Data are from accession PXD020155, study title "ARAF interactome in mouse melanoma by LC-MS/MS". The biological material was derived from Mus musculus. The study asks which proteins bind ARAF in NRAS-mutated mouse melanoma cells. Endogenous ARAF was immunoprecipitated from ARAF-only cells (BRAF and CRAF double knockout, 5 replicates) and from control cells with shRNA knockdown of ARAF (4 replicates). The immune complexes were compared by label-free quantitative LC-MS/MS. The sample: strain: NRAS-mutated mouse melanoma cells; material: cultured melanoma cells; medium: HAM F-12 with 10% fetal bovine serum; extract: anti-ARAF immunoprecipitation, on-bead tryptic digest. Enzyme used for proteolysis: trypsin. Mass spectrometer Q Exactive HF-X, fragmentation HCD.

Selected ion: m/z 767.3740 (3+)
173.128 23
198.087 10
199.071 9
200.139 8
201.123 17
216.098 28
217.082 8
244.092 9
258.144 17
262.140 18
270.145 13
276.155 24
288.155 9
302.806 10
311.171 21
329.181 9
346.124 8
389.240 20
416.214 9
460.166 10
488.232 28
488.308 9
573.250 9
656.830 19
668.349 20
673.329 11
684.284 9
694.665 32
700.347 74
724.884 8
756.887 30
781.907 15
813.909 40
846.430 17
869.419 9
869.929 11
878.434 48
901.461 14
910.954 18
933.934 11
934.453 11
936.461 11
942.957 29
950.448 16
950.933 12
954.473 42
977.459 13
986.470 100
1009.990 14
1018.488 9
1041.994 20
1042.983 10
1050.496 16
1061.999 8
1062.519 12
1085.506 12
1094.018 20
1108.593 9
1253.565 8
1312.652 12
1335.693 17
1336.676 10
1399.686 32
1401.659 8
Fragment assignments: y2 (276.155), y3 (389.240), y4 (488.308), y9 (1108.593), y11 (1312.652), y11(2+) (656.830), y12 (1399.686), y12(2+) (700.347), y13(2+) (756.887), y14(2+) (813.909), y15(2+) (878.434), y16(2+) (942.957), y17(2+) (986.470), y18(2+) (1050.496), y19(2+) (1094.018), b2 (201.123), b3 (329.181), b4 (416.214), y2-H2O (258.144), y12-CH4SO (1335.693), y12-CH4SO(2+) (668.349), y14-CH4SO(2+) (781.907), y15-CH4SO(2+) (846.430), y15-H2O(2+) (869.419), y16-CH4SO(2+) (910.954), y17-CH4SO(2+) (954.473), y17-H2O(2+) (977.459), y18-NH3(2+) (1041.994), y19-NH3(2+) (1085.506), b3-H2O (311.171), a2 (173.128), int SQ-H2O (198.087), int SE-H2O (199.071), int SQ (216.098), int SE (217.082), int EN (244.092), int SEE (346.124), int SEEN (460.166)
Peptide call: LSQSEENISGM[+15.9949]TSFREVLEK - very high, 99%
Measured neutral mass: 2299.100 Da